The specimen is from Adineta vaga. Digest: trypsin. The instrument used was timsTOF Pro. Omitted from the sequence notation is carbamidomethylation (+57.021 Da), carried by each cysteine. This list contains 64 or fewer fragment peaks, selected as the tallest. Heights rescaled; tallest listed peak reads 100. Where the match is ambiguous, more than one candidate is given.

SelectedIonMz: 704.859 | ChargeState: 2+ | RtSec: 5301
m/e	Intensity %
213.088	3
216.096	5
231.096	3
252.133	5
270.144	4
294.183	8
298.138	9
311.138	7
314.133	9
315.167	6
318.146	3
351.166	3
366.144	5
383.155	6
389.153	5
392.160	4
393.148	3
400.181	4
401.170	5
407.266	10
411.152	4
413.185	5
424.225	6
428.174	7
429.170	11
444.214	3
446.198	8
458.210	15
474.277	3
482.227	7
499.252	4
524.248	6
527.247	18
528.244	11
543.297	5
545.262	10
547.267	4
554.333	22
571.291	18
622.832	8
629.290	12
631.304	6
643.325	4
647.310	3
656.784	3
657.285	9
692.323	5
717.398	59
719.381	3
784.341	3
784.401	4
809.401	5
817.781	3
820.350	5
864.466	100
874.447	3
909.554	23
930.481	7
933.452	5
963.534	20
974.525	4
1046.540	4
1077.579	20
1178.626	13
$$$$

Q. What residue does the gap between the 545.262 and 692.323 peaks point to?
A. Measured gap 147.061 versus residue mass 147.068: a match to phenylalanine (F).

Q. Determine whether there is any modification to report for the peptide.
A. No.

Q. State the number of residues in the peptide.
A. Length: 11 residues.

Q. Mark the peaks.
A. {"y2 +FK": 294.18, "y3 +I": 407.27, "y4 +F": 554.33, "y5 +Y": 717.40, "y6 +F": 864.47, "y7 +V": 963.53, "y8 +N": 1077.58, "y9 +T": 1178.63, "b2 +ET": 231.10, "b5 +TNV": 545.26, "b6 +F": 692.32, "y6-NH3 2+": 424.23, "b2-H2O": 213.09, "b3-H2O": 314.13, "b4-H2O": 428.17, "b5-H2O": 527.25, "internal FY": 311.14, "internal TNV": 315.17, "internal FYF": 458.21, "internal NVFY": 524.25, "internal FYFI": 571.29}

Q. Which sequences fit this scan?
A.
  ETTNVFYFIFK	0.99

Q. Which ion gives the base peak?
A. m/z 864.466 is y6: the last 6 residues (FYFIFK), charge 1+.

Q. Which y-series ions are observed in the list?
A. y2, y3, y4, y5, y6, y7, y8 and y9.

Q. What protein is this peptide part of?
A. HotDog ACOT-type domain-containing protein (EDS130_LOCUS1857, A0A813NPU6, Adineta ricciae), residues 410 to 420; it is shared, with other genes numbering 10.